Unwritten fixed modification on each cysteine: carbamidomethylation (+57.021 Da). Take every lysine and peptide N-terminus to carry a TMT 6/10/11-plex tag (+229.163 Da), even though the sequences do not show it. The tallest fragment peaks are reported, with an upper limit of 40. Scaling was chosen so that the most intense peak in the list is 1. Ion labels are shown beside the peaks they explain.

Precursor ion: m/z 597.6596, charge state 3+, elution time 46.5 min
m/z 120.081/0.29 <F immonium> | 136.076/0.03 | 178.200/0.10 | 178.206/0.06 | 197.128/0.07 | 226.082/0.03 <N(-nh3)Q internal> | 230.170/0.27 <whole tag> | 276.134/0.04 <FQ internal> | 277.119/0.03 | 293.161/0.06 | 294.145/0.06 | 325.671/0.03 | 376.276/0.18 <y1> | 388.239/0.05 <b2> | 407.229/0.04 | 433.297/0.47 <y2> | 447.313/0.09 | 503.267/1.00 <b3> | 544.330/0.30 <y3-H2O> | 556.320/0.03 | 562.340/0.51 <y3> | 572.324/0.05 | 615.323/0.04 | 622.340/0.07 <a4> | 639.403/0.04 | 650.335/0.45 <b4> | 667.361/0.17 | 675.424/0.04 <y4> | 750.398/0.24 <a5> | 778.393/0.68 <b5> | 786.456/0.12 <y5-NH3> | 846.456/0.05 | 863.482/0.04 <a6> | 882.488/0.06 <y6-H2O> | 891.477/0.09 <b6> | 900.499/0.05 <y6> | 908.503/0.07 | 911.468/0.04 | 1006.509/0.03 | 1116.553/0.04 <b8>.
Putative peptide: GTDFQLN(-nh3)QLEGK (0.50); alternatively GTDFQLNQ(-nh3)LEGK (0.25); alternatively something unlisted (0.25)

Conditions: This sample is of Mus musculus origin. Recorded for this sample: run type: fraction series; material: liver; genotype: Hlcs floxed; time: 24 h fasted; tmt mix: eGFP-injected control and iCre-injected Hlcs liver knockout; fraction: 2. The protease used was trypsin. Acquisition details: instrument Orbitrap Fusion Lumos, fragmentation HCD.